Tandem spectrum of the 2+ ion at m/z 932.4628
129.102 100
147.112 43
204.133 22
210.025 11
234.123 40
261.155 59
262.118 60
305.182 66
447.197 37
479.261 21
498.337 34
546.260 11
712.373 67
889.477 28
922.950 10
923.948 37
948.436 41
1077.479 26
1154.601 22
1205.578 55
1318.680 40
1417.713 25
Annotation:
* 147.112 = y(1) +K
* 261.155 = y(2) +N
* 479.261 = y(4) +FA
* 948.436 = y(9)
* 1077.479 = y(10) +E
* 1205.578 = y(11) +K
* 1318.680 = y(12) +L
* 1417.713 = y(13) +V
* 262.118 = b(2) +NF
* 447.197 = b(4) +GQ
* 546.260 = b(5) +V
* 129.102 = y(1)-H2O
* 234.123 = a(2)
* 923.948 = prec-NH3²⁺
Putative peptide: NFGQVLKEGPAEDFANK (0.99)
PTMs: none; Theoretical neutral mass: 1862.9163 Da; Bonds covered: 9 of 16; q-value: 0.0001; Protein: Chaperone protein HtpG (htpG, Q88FB9); Residues: 383-399

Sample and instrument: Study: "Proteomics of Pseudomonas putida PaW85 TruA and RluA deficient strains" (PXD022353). Species: Pseudomonas putida KT2440. Experimental condition: strain: PaW85 (KT2440 isogenic); material: whole cells; genotype: wild type; medium: M9 glucose + casamino acids; time: mid-log phase. The sample was digested using trypsin. Analysis was carried out on LTQ Orbitrap XL.